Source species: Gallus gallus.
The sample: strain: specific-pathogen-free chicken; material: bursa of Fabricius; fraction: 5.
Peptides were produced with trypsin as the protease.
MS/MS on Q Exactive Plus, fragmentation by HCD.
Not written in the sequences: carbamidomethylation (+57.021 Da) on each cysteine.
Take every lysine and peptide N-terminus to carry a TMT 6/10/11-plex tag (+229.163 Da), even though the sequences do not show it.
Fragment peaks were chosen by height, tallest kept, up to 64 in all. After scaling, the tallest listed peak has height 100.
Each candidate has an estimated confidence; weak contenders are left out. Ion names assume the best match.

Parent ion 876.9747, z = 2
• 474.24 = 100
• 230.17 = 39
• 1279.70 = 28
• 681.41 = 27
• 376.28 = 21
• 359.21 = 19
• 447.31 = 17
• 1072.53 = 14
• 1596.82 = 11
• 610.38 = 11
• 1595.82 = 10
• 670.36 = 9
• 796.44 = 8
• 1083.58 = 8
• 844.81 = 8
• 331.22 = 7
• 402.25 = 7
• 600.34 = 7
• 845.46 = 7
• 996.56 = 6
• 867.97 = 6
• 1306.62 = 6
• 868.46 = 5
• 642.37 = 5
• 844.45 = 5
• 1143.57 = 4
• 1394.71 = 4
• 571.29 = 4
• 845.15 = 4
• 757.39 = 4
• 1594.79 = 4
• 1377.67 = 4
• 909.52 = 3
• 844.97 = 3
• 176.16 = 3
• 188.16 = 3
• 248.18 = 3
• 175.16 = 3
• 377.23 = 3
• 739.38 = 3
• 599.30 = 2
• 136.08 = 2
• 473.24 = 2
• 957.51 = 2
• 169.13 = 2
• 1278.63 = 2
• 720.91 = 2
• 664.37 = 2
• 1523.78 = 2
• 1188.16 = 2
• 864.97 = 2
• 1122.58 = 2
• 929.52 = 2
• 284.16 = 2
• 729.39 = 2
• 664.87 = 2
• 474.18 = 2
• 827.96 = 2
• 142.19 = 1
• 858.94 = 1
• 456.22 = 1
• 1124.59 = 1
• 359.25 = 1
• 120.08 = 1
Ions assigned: [(376.28, "y1"), (447.31, "y2"), (610.38, "y3"), (681.41, "y4"), (796.44, "y5"), (909.52, "y6"), (996.56, "y7"), (1083.58, "y8"), (1279.70, "y10"), (359.21, "b1"), (474.24, "b2"), (571.29, "b3"), (670.36, "b4"), (757.39, "b5"), (957.51, "b7"), (1072.53, "b8"), (1143.57, "b9"), (1306.62, "b10"), (1377.67, "b11"), (359.25, "y1-NH3"), (456.22, "b2-H2O"), (739.38, "b5-H2O"), (331.22, "a1"), (642.37, "a4"), (729.39, "a5"), (1278.63, "a10"), (867.97, "parent-H2O++"), (868.46, "parent-NH3++"), (284.16, "int PVS"), (599.30, "int PVSSLD"), (136.08, "imm. Y"), (230.17, "intact tag")]
Best hit: EDPVSSLDAYAK
Confidence in the match: 99%
Chemical formula: C72[13C]8H127N15[15N]2O26
Error: +0.1 ppm
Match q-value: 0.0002
From protein: carnitine O-palmitoyltransferase (CPT1A, Q6B842)
Location: 430-441
Taxon: Gallus gallus
Observed mass: 1751.935 Da
Order taken from the database: none